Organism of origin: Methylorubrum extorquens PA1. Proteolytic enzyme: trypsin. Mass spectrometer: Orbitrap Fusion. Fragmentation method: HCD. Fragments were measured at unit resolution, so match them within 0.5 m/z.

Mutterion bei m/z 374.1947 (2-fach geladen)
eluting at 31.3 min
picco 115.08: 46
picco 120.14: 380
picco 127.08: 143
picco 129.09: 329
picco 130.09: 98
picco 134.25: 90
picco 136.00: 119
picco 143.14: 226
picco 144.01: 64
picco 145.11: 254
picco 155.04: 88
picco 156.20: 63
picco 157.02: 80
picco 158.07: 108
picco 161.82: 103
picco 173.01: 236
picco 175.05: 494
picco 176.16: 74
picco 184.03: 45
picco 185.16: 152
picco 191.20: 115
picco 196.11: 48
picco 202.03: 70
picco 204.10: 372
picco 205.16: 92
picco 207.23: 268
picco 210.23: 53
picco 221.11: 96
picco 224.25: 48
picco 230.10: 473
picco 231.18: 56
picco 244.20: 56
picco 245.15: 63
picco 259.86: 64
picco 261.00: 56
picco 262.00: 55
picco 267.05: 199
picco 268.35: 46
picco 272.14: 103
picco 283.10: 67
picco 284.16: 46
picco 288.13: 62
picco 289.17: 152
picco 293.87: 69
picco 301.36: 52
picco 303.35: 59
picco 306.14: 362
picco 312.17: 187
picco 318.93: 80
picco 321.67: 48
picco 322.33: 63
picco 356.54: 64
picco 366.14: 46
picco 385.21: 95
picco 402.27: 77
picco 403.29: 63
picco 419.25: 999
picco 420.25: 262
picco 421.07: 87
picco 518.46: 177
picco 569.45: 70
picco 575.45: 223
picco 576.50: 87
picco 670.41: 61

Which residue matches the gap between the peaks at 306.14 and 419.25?
It works out to 113.11, which fits leucine or isoleucine (L/I) (residue mass 113.08).

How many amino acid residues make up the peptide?
It contains 7 residues.

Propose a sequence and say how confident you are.
DGGVLMR
Est. probability: 99%
Not ruled out: none in contention

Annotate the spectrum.
y1+ 175.05
y2+ 306.14
y3+ 419.25
y4+ 518.46
y5+ 575.45
b2+ 173.01
b3+ 230.10
y1-H2O+ 157.02
y1-NH3+ 158.07
y2-NH3+ 289.17
y3-NH3+ 402.27
b2-H2O+ 155.04
a2+ 145.11
a3+ 202.03
y3+ 13C 420.25
y5+ 13C 576.50

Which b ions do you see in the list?
b2 and b3.

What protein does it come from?
3,4-dihydroxy-2-butanone 4-phosphate synthase (ribAB, A0A2N9APT2), residues 155 to 161 (shared; other genes: 1).